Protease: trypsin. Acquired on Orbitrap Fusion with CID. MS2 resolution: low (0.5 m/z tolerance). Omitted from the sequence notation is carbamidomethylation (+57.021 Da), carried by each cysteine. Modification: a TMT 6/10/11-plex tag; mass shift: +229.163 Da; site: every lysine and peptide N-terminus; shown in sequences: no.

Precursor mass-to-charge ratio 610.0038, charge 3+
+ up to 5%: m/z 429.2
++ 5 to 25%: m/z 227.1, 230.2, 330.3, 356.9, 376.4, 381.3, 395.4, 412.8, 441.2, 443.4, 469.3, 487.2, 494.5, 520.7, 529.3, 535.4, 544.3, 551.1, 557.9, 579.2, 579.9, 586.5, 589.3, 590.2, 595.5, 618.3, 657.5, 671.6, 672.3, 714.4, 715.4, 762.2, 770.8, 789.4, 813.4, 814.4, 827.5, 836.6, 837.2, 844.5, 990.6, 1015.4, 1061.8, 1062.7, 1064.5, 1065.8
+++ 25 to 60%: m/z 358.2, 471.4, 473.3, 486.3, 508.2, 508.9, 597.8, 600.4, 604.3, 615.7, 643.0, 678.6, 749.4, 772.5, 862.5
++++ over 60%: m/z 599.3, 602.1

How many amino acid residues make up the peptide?
Peptide length = 14 residues.

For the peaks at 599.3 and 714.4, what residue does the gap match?
A difference of 115.1 is observed; it matches aspartate (D), residue mass 115.0.

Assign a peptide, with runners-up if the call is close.
RVCGSPEVDIPTLR
Confidence in the match: 99%
Next best: none in contention

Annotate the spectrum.
358.2 (a1), 395.4 (b5++), 469.3 (y4-NH3), 486.3 (y4), 487.2 (y4 iso1), 508.2 (b7++), 520.7 (y9++), 557.9 (b8++), 599.3 (y5), 600.4 (y5 iso1), 604.3 (parent-H2O+++), 615.7 (b9++), 672.3 (y12++ or b10++), 714.4 (y6), 715.4 (y6 iso1), 770.8 (b12++), 789.4 (b5), 813.4 (y7), 827.5 (b13++), 1015.4 (b7)

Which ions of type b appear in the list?
b5, b7, b8, b9, b12 and b13.

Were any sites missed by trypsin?
1 in total, after R1.